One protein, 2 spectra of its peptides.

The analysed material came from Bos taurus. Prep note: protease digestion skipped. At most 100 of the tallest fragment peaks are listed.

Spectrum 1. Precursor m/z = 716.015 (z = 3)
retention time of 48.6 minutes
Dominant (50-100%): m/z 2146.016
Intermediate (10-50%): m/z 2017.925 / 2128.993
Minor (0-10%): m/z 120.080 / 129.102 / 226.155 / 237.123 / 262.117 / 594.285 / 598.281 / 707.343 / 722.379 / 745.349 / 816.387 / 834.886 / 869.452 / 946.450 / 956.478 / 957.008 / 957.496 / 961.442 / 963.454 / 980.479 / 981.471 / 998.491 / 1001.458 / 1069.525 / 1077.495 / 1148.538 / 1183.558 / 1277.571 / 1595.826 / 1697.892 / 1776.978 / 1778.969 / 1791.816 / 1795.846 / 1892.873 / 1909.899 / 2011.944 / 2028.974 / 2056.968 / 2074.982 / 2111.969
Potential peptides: {"KPENEFAFNAEFKDKNFA": "99%"}
Fragment assignments:
2146.016 precursor
2017.925 y(17)
816.387 b(7)
2028.974 a(17)
120.080 immonium F
2056.968 b(17)
1892.873 b(16)-NH3
869.452 y(7)
963.454 b(8)
1148.538 b(10)
1909.899 b(16)
1077.495 b(9)
1795.846 b(15)
998.491 y(8)
745.349 b(6)
237.123 y(2)
1277.571 b(11)
1183.558 y(10)
1069.525 y(9)
722.379 y(6)
1791.816 y(15)
594.285 y(5)
981.471 y(8)-NH3
980.479 y(8)-H2O
226.155 b(2)
946.450 b(16)-H2O^2
598.281 b(5)

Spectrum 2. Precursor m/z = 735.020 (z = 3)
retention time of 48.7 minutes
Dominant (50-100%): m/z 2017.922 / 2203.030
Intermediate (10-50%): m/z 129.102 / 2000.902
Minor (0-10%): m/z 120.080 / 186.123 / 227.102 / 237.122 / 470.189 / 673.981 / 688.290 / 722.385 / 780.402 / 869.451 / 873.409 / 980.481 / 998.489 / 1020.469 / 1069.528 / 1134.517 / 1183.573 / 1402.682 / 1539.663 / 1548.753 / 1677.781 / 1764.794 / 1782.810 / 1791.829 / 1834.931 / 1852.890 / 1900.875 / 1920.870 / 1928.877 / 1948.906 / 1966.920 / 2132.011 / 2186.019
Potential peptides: {"GKPENEFAFNAEFKDKNFA": "99%"}
Fragment assignments:
2017.922 y(17)
2203.030 precursor
2000.902 y(17)-NH3
1791.829 y(15)
186.123 b(2)
120.080 immonium F
1920.870 y(16)
873.409 b(8)
869.451 y(7)
1548.753 y(13)
998.489 y(8)
1948.906 b(17)-H2O
722.385 y(6)
1020.469 b(9)
1069.528 y(9)
1183.573 y(10)
1966.920 b(17)
1852.890 b(16)
980.481 y(8)-H2O
237.122 y(2)
688.290 internal PENEFA
470.189 internal PENE
227.102 internal PE
1677.781 y(14)
1134.517 b(10)

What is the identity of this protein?
Inorganic pyrophosphatase (PPA1, P37980).

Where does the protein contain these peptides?
GKPENEFAFNAEFKDKNFA (198-216), KPENEFAFNAEFKDKNFA (199-216).

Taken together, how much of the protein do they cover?
The peptides cover 19 of the 289 residues, i.e. 7%.